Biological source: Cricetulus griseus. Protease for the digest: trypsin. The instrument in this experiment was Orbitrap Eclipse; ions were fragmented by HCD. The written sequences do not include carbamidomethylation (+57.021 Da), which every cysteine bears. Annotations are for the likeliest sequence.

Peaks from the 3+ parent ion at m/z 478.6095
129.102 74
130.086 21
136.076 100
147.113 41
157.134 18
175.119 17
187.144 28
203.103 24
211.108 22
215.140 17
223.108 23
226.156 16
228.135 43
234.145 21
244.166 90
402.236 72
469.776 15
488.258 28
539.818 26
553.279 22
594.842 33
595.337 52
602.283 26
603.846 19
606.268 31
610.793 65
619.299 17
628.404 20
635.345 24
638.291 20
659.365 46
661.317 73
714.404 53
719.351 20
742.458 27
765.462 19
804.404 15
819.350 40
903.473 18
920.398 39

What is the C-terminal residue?
It is lysine (K).

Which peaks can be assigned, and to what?
147.11 -> y1, 244.17 -> y2, 628.40 -> y6, 765.46 -> y7, 539.82 -> y10^2+, 603.85 -> y11^2+, 228.14 -> b2, 129.10 -> y1-H2O, 130.09 -> y1-NH3, 226.16 -> y2-H2O, 594.84 -> y11-H2O^2+, 595.34 -> y11-NH3^2+, 659.37 -> y12-NH3^2+, 211.11 -> b2-NH3

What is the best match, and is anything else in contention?
VQQAELHTGILPK
Confidence: secure